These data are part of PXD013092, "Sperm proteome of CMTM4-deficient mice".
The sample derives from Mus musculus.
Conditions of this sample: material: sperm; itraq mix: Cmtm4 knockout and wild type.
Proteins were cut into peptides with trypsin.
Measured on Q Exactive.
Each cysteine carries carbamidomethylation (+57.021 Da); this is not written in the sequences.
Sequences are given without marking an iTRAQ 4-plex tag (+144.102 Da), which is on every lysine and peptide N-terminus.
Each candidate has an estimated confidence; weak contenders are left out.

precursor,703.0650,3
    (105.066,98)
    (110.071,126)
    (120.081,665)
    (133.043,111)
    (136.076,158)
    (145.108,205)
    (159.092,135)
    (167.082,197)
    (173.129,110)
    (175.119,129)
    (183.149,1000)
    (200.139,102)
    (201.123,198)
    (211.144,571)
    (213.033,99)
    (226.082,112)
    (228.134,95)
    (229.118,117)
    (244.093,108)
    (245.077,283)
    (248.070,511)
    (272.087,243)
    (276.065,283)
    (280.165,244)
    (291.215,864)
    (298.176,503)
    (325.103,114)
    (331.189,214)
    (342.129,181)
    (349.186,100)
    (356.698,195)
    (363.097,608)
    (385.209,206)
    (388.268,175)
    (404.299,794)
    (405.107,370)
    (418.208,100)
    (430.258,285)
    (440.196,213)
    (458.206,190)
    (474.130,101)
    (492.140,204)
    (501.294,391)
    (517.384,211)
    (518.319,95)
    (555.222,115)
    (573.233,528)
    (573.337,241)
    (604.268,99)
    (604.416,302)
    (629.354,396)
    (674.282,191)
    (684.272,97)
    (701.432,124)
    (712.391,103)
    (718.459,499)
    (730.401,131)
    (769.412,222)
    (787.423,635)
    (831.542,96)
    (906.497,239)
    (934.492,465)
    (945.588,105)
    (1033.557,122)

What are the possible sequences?
WVAQTGFVENINSILK - confident, 99%

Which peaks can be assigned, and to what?
mz,ion
120.081,Imm-F
145.108,intact tag
159.092,Imm-W
173.129,internal SI-CO
200.139,internal NI-CO
201.123,internal SI
226.082,internal EN-H2O
228.134,internal NI
229.118,internal VE
244.093,internal EN
291.215,y1+
331.189,b1+
404.299,y2+
430.258,b2+
501.294,b3+
517.384,y3+
604.416,y4+
629.354,b4+
701.432,y5-NH3+
712.391,b5-H2O+
718.459,y5+
730.401,b5+
769.412,b6-H2O+
787.423,b6+
831.542,y6+
906.497,a7+
934.492,b7+
945.588,y7+
1033.557,b8+